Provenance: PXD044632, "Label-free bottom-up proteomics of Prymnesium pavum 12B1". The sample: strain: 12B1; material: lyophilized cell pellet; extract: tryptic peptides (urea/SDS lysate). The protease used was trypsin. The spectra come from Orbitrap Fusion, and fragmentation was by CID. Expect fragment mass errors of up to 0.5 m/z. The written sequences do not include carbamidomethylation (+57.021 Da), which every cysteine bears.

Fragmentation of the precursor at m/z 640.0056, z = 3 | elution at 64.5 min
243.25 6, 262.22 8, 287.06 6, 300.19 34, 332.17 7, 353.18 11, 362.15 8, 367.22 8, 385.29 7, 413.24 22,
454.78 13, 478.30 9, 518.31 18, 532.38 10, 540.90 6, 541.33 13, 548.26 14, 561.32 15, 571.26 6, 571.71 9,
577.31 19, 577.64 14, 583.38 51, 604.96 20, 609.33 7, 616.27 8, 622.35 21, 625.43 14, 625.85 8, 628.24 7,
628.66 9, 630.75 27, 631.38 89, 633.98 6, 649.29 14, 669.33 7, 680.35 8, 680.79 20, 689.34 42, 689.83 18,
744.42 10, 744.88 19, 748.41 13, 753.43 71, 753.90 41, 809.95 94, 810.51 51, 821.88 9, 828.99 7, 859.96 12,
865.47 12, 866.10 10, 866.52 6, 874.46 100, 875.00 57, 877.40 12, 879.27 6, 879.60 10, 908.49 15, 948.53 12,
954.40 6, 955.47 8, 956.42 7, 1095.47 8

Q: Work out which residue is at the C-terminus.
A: Residue: lysine (K).

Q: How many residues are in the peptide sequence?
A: Its length is 17 residues.

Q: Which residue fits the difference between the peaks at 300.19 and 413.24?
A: Gap: 113.05 | Match: leucine or isoleucine (L/I) | Residue mass: 113.08

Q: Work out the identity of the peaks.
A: y2 (262.22); y6²⁺ (367.22); y10²⁺ (561.32); y11²⁺ (625.43); y12²⁺ (689.34); y13²⁺ (753.43); y14²⁺ (809.95); y15²⁺ (874.46); y15³⁺ (583.38); b3 (300.19); b4 (413.24); b5 (541.33); b6 (669.33); b15²⁺ (828.99); y12-H2O²⁺ (680.35); b16-H2O²⁺ (877.40); a4 (385.29)

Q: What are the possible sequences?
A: GLELQQQTSSLTIKEDK
Confidence: near certain, 99%

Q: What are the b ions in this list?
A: b3, b4, b5, b6 and b15.

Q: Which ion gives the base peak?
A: Peak m/z 874.46 -> y15²⁺: the last 15 residues (ELQQQTSSLTIKEDK), charge 2+.